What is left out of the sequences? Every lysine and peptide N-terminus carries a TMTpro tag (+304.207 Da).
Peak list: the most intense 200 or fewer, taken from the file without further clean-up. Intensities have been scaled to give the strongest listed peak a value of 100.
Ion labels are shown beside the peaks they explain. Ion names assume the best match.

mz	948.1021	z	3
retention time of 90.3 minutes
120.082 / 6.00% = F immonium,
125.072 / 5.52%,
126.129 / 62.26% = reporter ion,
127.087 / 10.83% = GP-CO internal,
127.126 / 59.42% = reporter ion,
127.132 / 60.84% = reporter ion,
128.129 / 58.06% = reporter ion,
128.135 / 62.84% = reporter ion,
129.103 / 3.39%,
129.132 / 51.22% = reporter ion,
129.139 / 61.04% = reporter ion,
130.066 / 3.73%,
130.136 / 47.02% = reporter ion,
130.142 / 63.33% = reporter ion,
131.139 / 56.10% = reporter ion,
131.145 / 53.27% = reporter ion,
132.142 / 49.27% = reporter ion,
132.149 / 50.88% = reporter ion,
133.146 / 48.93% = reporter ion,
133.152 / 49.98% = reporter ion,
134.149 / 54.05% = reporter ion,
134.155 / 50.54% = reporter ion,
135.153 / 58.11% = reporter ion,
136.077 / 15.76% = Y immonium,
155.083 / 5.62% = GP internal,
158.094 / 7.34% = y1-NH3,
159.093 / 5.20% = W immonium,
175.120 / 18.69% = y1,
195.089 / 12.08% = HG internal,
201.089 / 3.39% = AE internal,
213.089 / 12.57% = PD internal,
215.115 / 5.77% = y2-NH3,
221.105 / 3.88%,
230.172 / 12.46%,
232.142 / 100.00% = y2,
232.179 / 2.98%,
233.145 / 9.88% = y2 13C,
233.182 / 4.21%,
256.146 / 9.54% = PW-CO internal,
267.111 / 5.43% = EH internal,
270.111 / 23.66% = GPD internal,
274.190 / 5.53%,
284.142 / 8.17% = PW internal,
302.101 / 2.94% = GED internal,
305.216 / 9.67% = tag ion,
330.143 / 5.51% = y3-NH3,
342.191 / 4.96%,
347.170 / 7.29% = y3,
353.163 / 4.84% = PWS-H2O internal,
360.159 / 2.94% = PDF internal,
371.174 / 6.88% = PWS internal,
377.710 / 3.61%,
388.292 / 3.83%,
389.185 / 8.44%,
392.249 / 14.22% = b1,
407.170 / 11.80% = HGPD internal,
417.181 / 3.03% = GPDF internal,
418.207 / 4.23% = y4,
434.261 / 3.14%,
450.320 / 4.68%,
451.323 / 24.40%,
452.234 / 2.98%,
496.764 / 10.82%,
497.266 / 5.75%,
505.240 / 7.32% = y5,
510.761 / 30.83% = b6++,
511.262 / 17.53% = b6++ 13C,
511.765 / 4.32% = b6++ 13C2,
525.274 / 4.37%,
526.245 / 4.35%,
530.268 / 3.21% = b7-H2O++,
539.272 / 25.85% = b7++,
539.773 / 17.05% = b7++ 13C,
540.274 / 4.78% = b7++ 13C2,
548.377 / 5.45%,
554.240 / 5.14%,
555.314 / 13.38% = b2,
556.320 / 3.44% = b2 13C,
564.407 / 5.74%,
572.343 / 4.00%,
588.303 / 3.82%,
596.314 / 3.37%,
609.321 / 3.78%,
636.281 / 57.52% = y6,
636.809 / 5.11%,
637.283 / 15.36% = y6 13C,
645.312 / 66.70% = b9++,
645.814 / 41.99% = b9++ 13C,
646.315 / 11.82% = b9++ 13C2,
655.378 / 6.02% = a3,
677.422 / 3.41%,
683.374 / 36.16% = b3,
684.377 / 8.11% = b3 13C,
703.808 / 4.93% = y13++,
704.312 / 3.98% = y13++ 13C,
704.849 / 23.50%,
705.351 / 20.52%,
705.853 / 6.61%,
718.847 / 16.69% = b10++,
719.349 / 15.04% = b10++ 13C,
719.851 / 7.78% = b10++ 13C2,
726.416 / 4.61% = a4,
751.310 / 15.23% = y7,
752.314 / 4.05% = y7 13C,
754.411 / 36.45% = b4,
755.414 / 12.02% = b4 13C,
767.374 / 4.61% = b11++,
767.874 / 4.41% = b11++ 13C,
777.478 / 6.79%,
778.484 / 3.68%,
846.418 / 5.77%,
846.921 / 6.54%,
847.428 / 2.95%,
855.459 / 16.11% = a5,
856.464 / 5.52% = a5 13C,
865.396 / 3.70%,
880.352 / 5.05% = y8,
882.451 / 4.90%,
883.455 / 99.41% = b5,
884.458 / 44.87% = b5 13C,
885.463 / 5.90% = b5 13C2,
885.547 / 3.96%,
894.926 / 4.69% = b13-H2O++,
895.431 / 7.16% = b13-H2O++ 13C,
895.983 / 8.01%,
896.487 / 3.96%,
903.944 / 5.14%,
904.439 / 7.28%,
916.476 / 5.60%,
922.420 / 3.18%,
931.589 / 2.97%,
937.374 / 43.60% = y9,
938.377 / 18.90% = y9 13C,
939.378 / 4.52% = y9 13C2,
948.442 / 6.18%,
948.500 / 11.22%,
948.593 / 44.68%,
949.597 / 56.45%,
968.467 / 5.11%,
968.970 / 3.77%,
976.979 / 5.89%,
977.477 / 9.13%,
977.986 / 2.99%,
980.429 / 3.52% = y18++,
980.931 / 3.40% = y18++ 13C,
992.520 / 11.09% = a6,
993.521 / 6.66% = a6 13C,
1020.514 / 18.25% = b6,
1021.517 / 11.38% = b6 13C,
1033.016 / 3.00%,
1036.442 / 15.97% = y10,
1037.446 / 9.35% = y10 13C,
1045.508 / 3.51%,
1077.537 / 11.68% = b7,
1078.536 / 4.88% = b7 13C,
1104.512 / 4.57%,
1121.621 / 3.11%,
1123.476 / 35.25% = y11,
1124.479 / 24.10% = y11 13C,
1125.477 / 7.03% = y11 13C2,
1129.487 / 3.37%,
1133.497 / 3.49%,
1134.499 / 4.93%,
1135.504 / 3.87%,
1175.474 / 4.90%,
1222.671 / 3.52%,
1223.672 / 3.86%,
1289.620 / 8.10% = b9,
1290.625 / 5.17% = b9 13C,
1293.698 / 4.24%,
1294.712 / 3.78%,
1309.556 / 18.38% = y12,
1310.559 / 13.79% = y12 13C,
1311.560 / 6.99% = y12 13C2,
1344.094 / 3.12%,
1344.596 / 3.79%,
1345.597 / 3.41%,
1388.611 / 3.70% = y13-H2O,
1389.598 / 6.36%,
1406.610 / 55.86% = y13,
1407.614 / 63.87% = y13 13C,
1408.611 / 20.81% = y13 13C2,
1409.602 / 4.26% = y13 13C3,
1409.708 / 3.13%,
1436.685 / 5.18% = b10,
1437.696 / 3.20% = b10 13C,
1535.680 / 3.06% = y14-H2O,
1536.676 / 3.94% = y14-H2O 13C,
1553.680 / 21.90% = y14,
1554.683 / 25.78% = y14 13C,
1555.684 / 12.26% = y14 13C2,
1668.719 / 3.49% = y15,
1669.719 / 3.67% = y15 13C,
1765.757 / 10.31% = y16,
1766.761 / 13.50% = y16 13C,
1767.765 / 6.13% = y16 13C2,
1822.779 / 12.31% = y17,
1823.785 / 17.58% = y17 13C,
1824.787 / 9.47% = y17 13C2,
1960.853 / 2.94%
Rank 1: SYQAEHGPDFPWSVGEDMSADGR (99%)
Elemental formula: C117[13C]7H177N31[15N]2O42S
Monoisotopic mass: 2841.2625 Da
Precursor error: +7.7 ppm
Matched intensity: 84%
Backbone bonds with an ion: 22 of 22
Source protein: Phosphatidylserine lipase ABHD16A (Abhd16a, Q9Z1Q2)
Organism: Mus musculus

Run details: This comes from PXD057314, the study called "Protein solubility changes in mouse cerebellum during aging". The sample material stems from Mus musculus. Proteolysis was carried out with trypsin. MS/MS on Orbitrap Exploris 480, fragmentation by HCD.